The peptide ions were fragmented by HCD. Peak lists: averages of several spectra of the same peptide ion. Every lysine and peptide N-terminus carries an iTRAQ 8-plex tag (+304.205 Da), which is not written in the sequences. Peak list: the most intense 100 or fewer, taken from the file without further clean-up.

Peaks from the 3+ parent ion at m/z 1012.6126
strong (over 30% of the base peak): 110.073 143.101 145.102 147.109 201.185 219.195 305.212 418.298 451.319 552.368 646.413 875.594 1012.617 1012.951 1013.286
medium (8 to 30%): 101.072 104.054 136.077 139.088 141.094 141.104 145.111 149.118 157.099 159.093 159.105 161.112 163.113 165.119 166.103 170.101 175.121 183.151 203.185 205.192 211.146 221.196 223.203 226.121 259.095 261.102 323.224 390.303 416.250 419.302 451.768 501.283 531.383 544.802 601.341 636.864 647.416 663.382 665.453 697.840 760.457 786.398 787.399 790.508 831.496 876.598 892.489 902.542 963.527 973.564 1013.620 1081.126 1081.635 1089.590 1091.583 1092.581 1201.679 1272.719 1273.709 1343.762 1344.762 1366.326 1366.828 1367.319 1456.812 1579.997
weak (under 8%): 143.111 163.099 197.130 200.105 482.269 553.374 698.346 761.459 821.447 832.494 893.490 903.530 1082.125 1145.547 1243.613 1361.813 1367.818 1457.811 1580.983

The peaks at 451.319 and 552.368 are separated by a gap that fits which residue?
Gap: 101.049 | Match: threonine (T) | Residue mass: 101.048

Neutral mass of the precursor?
With 1.00728 as the proton mass, (m/z − 1.00728) × 3 = 3034.816 Da.

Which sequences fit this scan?
LLDNAAADLAAISGQKPLITK (confidence 0.99)

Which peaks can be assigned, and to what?
101.072 is immonium Q, 305.212 is tag ion, 390.303 is a1, 418.298 is b1, 419.302 is b1+i, 451.319 is y1, 531.383 is b2, 552.368 is y2, 553.374 is y2+i, 646.413 is b3, 647.416 is b3+i, 665.453 is y3, 760.457 is b4, 761.459 is b4+i, 790.508 is y9(2+), 831.496 is b5, 832.494 is b5+i, 875.594 is y5, 876.598 is y5+i, 902.542 is b6, 903.530 is b6+i, 973.564 is b7, 1012.617 is p(3+), 1012.951 is p(3+)+i, 1013.286 is p(3+)+2i, 1013.620 is p(3+)+3i, 1081.126 is b16(2+), 1081.635 is b16(2+)+i, 1082.125 is b16(2+)+2i, 1201.679 is b9, 1272.719 is b10, 1273.709 is b10+i, 1343.762 is b11, 1344.762 is b11+i, 1456.812 is b12, 1457.811 is b12+i, 1579.997 is y9, 1580.983 is y9+i

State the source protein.
Large ribosomal subunit protein uL5 (rplE, P62399), residues 49 to 69.

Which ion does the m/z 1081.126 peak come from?
At m/z 1081.126: b16(2+), corresponding to the first 16 residues (LLDNAAADLAAISGQK), charge 2+.